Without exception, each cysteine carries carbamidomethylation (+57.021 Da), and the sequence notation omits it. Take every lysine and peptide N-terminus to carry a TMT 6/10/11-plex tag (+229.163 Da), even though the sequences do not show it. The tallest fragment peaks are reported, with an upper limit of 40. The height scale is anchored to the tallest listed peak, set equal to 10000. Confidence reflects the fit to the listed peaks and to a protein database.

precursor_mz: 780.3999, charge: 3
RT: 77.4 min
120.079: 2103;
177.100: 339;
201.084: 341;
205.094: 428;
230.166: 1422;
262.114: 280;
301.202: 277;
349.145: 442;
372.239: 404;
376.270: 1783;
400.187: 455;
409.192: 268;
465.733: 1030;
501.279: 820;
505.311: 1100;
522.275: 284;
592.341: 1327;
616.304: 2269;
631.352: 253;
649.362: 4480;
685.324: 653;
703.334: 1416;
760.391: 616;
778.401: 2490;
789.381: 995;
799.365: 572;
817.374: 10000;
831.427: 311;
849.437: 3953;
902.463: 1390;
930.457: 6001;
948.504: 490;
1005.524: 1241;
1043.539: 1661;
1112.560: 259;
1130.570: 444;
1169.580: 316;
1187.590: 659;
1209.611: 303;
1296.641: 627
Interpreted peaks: 120.079 [immonium F]; 177.100 [internal-GF-CO]; 201.084 [internal-AE]; 205.094 [internal-GF]; 230.166 [tag ion]; 262.114 [internal-GFG]; 301.202 [b1]; 349.145 [internal-SGFG]; 372.239 [b2]; 376.270 [y1]; 501.279 [b3]; 505.311 [y2]; 592.341 [y3]; 616.304 [b4]; 631.352 [y4-H2O]; 649.362 [y4]; 685.324 [b5-H2O]; 703.334 [b5]; 760.391 [y5-H2O]; 778.401 [y5]; 789.381 [a6]; 799.365 [b6-H2O]; 817.374 [b6]; 831.427 [y6-H2O]; 849.437 [y6]; 902.463 [a7]; 930.457 [b7]; 948.504 [y7]; 1005.524 [y8]; 1043.539 [b8]; 1112.560 [b9-H2O]; 1130.570 [b9]; 1169.580 [b10-H2O]; 1187.590 [b10]; 1209.611 [y10]; 1296.641 [y11]
Putative IDs:
1. AAEDSNLISGFGVAEGSEK, firm, 99%
Mods: only the fixed ones | Elemental formula: C95[13C]8H165N23[15N]2O36 | Calculated monoisotopic mass: 2338.2058 Da | Intensity explained: 96% | Cleavages seen: 18 of 18 | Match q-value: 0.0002 | Protein's organism: Mus musculus

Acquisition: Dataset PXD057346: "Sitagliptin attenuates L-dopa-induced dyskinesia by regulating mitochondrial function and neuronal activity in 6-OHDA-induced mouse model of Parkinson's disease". Biological source: Mus musculus. Sample details: run type: fraction series; material: striatum; mixed conditions: vehicle + L-dopa and sitagliptin + L-dopa; fraction: fraction 11. Protein cleavage by trypsin. The measurements used Orbitrap Exploris 240 as the mass spectrometer and HCD for fragmentation.